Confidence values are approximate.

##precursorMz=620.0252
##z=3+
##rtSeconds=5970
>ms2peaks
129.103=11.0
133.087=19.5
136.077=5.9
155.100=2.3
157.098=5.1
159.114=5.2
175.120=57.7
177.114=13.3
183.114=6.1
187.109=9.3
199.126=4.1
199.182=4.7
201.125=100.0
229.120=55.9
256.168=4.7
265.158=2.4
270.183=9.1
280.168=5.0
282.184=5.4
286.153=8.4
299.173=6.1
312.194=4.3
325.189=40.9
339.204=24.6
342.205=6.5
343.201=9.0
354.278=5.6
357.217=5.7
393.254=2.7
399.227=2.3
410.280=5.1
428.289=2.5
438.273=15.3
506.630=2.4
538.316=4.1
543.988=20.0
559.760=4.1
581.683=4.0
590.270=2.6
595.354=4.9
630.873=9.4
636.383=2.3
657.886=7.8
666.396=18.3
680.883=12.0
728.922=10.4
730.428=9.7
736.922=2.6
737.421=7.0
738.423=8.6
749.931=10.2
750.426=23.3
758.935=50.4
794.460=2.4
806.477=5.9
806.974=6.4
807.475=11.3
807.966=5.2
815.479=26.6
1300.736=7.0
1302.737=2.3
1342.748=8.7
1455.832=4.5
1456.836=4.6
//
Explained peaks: y1 at 175.120 | y9++ at 595.354 | y10++ at 630.873 | y11++ at 666.396 | y12++ at 730.428 | y13++ at 758.935 | y14++ at 815.479 | y14+++ at 543.988 | y15+++ at 581.683 | b2 at 229.120 | b3 at 342.205 | b4 at 399.227 | y11-NH3++ at 657.886 | y13-H2O++ at 749.931 | y13-NH3++ at 750.426 | y14-H2O++ at 806.477 | a2 at 201.125 | int(AAI) at 256.168 | int(LGQ) at 299.173 | int(PLT) at 312.194 | y14-H2O++ isotope at 806.974 | y14-H2O++ 2nd isotope at 807.475
Proposed sequence: DLLGQAAIRPLTMFRR (90%)
PTMs: none
Theoretical neutral mass: 1857.0407 Da
Precursor error: +7.0 ppm
Cleavages seen: 8 of 15
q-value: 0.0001
Neutral mass: 1857.054 Da

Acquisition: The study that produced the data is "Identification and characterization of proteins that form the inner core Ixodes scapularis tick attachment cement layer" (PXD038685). Species listed for the study: Ixodes scapularis and Oryctolagus cuniculus. Sample details: extract: urea protein extract, trypsin digest. The enzyme used for digestion was trypsin. Measurements were performed with Q Exactive HF as the instrument.